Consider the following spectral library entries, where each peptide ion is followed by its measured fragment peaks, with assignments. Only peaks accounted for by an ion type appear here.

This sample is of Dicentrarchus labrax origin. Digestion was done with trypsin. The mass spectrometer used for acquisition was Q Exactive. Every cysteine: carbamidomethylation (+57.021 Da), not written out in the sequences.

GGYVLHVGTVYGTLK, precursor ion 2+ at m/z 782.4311
110.072;326 Imm-H
129.102;250 y1-H2O
130.086;195 y1-NH3
136.076;999 Imm-Y
147.113;370 y1
251.150;204 internal LH
260.197;149 y2
278.114;637 b3
349.187;215 a4
350.219;102 internal VLH
361.243;117 y3
377.182;286 b4
462.272;101 a5
490.267;88 b5
537.801;181 y10++
581.328;268 y5
599.330;148 a6
627.325;238 b6
698.398;94 a7
726.391;257 b7
773.922;88 p-NH3++
838.468;825 y8
884.454;84 b9
937.535;502 y9
1074.598;460 y10
1187.680;153 y11
1286.653;105 b13-H2O
Reliability: very strong